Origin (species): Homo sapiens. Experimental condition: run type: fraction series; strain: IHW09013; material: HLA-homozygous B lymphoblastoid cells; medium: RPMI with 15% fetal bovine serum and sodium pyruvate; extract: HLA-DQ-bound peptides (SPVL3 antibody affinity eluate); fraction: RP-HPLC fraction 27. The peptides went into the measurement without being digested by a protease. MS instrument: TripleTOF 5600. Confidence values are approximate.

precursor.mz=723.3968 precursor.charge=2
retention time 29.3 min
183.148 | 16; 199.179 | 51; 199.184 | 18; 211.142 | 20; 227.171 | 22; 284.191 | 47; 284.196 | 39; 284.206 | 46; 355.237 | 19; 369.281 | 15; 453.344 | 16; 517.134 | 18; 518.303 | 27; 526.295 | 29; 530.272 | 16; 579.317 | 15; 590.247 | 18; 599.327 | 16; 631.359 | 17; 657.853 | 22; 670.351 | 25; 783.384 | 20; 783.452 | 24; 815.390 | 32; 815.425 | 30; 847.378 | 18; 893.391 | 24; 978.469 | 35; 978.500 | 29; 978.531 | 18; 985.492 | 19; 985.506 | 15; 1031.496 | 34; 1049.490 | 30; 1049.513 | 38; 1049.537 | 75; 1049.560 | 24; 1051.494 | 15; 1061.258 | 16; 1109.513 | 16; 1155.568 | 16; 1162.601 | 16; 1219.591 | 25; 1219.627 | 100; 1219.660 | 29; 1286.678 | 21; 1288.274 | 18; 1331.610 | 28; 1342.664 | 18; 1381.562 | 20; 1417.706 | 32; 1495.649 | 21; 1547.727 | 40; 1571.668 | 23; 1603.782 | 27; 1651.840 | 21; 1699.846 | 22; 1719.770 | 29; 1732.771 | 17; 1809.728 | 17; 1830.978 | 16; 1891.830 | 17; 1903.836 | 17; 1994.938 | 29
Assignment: ILGLAYAM(ox)AHTGVI
Confidence: very high, 99%
PTMs: oxidation on M8; Error: +2.9 ppm; Intensity explained: 30%; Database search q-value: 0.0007; Organism: Homo sapiens; Residues the ladder does not order: A7-A9, H10-V13
Fragment matches:
y12: 1219.627
a2: 199.179
b3: 284.196
y10: 1049.513
y9: 978.469
y10-H2O: 1031.496
y8: 815.425
y5: 526.295
b13^2: 657.853
b2: 227.171
int LGLA: 355.237
b6: 631.359
b12-H2O^2: 599.327
y11: 1162.601
y6-H2O: 579.317
y10-CH4SO: 985.506